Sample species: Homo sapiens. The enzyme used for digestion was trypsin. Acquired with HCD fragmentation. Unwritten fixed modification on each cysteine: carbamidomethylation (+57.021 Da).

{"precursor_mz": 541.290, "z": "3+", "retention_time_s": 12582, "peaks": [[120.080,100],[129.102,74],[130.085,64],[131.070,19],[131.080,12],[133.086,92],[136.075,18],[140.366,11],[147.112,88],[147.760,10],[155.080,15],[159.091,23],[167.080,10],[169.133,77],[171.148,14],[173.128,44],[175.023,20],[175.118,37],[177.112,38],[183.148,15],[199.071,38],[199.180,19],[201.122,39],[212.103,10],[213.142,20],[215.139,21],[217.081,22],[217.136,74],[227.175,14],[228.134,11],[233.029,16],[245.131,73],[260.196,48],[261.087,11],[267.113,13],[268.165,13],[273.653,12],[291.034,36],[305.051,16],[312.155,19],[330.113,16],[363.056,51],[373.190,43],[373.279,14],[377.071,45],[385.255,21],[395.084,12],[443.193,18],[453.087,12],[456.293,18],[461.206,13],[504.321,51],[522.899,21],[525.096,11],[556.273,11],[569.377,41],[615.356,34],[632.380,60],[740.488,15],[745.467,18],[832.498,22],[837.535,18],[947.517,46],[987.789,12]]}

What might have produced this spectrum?
  LMESITDSLQMLIK (prob. 99%)

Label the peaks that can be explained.
y1-H2O at 129.102, y1-NH3 at 130.085, y1 at 147.112, a2 at 217.136, b2 at 245.131, y2 at 260.196, int. LQM at 373.190, y3 at 373.279, b4-H2O at 443.193, b4 at 461.206, y4 at 504.321, b5-H2O at 556.273, y5-NH3 at 615.356, y5 at 632.380, y6 at 745.467, y7 at 832.498, y8 at 947.517

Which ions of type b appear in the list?
b2 and b4.

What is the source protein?
Synaptopodin-2 (SYNPO2, Q9UMS6), residues 72 to 85.